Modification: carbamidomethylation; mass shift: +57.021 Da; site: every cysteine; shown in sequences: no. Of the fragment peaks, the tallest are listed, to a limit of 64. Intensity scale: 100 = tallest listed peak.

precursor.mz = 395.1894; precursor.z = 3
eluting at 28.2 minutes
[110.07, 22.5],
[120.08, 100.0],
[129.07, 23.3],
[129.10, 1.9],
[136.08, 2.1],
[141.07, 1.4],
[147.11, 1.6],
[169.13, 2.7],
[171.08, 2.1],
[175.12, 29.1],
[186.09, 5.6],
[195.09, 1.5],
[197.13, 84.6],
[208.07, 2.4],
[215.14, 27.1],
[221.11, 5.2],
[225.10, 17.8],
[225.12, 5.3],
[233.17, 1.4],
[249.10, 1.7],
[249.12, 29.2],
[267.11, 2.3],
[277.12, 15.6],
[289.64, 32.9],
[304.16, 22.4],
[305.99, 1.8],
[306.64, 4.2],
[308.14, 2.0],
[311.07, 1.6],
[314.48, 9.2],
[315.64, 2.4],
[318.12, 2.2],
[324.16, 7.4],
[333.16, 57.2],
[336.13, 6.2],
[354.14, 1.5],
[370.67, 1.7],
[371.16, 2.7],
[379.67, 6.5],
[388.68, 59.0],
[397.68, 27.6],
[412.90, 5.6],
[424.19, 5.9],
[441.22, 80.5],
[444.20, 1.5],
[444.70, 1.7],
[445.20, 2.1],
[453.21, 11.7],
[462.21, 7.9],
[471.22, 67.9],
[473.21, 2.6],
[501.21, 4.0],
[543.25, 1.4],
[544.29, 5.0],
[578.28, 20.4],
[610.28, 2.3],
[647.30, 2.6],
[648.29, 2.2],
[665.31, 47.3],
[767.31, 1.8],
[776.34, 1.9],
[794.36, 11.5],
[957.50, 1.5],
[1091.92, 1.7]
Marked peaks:
y1 +R: 175.12
y2 +E: 304.16
y3 +H: 441.22
y3^2: 221.11
y4 +H: 578.28
y4^2: 289.64
y5 +S: 665.31
y5^2: 333.16
y6 +E: 794.36
y6^2: 397.68
y7^2 +F: 471.22
y7^3: 314.48
y3-17: 424.19
y5-18: 647.30
y5-17: 648.29
y5-18^2: 324.16
y6-18: 776.34
y6-18^2: 388.68
y7-18^2: 462.21
b2-18: 225.12
a2: 215.14
internal-SH: 225.10
internal-HE-18: 249.10
internal-FE-28: 249.12
internal-HE: 267.11
internal-FE: 277.12
internal-ESH-18: 336.13
internal-ESH: 354.14
internal-FESH: 501.21
imm H: 110.07
imm F: 120.08
Hits: {"EIFESHHER": 0.99}
Modified residues: none
Chemical formula: C51H74N16O17
Calculated monoisotopic mass: 1182.5418 Da
Precursor error: +3.9 ppm
Matched intensity: 79%
Cleavages seen: 7 of 8
Observed mass: 1182.546 Da

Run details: The sample under study is from Homo sapiens. Fragmentation method: HCD.